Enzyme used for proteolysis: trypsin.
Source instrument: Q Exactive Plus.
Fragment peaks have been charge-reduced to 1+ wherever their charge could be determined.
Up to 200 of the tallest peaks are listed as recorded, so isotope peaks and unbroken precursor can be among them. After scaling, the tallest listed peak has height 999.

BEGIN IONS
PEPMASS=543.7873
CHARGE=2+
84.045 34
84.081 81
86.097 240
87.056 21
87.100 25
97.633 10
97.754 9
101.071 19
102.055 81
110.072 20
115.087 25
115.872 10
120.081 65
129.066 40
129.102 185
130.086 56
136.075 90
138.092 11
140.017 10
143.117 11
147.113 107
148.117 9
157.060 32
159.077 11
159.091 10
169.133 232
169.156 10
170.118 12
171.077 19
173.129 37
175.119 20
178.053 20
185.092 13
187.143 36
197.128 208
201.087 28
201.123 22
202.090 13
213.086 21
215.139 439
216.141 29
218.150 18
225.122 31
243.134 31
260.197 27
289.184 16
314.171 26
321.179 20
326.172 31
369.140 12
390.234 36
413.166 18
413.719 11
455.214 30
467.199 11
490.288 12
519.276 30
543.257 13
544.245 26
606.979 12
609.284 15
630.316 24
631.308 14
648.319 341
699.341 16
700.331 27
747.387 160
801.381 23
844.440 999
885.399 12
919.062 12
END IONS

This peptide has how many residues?
Length: 10 residues.

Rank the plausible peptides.
EIPVEETAAK [99%]

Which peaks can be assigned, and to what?
84.045 (Imm-E-18); 84.081 (Imm-K-17); 86.097 (Imm-L/I); 87.100 (Imm-L/I M+1); 102.055 (a1); 129.102 (y1-18); 130.086 (y1-17); 147.113 (y1); 148.117 (y1 M+1); 169.133 (internal-PV-28); 197.128 (internal-PV); 201.123 (y2-17); 215.139 (a2); 216.141 (a2 M+1); 218.150 (y2); 225.122 (b2-18); 243.134 (b2); 289.184 (y3); 326.172 (internal-PVE); 390.234 (y4); 413.719 (y8-18^2+); 455.214 (internal-PVEE); 519.276 (y5); 648.319 (y6); 747.387 (y7); 844.440 (y8)

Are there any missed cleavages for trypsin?
The peptide contains none.

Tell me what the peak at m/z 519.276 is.
For m/z 519.276, the assignment is y5: the last 5 residues (ETAAK), charge 1+.